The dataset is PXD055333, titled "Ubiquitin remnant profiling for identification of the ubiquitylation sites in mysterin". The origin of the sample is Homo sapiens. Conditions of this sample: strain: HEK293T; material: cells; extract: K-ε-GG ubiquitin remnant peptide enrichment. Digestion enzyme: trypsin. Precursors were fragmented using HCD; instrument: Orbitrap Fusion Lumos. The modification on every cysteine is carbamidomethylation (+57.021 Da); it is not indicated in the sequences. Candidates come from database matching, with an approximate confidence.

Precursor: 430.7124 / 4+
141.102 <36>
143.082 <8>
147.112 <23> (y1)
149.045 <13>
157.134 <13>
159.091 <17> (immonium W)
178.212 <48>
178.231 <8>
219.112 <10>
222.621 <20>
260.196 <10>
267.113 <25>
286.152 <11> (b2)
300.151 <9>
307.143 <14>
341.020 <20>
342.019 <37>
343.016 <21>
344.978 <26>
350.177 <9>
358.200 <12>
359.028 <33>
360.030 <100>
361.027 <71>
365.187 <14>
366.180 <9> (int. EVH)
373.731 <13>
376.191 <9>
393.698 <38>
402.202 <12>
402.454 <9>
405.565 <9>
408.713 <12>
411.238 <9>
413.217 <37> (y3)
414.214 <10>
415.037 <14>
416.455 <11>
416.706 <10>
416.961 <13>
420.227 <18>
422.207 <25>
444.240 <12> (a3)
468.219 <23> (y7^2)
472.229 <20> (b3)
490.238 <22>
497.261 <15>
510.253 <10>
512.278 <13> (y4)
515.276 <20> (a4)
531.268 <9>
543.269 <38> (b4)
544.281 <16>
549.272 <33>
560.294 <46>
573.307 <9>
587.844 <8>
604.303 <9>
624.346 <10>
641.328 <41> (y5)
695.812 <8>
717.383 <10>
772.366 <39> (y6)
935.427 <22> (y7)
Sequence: REWAK[GG]YMEVHEK, probability 0.99
Mods: a diglycine remnant of ubiquitin on K5
Formula: C76H114N22O22S
Mass error: +0.4 ppm
Cleavages seen: 9 of 11
Organism: Homo sapiens
Measured neutral mass: 1718.820 Da